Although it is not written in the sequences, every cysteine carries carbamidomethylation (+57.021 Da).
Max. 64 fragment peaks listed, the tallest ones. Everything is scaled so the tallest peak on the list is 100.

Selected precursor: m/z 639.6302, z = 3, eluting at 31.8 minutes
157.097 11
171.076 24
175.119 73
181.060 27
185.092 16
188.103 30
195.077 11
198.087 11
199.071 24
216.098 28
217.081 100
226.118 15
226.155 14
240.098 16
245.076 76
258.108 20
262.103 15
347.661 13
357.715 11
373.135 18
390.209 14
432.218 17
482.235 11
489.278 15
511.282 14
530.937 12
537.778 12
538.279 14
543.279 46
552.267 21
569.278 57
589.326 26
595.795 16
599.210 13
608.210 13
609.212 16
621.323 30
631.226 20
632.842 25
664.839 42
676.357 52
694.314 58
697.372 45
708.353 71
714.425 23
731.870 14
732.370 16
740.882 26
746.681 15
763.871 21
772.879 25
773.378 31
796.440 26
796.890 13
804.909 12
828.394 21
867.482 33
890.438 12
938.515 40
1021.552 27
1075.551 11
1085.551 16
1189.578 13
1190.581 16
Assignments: y1 (175.119), y3 (432.218), y4 (569.278), y5 (697.372), y6 (796.440), y7 (867.482), y8 (938.515), y9 (1085.551), y9^2 (543.279), y11^2 (621.323), y12^2 (664.839), y13^2 (708.353), y14^2 (772.879), b2 (245.076), b3 (373.135), y6-17^2 (390.209), y9-64 (1021.552), y9-64^2 (511.282), y11-64^2 (589.326), y12-64^2 (632.842), y13-64^2 (676.357), y14-64^2 (740.882), y14-18^2 (763.871), y15-17^2 (828.394), a2 (217.081), internal-GV (157.097), internal-EQ-18 (240.098), internal-EQ (258.108), y14^2 M+1 (773.378)
What it could be:
1. DEQESSGVM[Oxidation]AAVKHQER (confidence 99%)
Chemical formula: C76H125N25O31S
Calculated mass: 1915.8694 Da
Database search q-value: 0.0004
Precursor neutral mass: 1915.869 Da
Residues whose order the peaks leave open: D1-E2, G7-V8, Q15-E16

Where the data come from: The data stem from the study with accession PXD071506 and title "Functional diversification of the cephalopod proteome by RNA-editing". Organisms in this study: Homo sapiens and Doryteuthis pealeii. Digestion was done with trypsin. MS2 spectra: HCD, acquired on Orbitrap Exploris 480.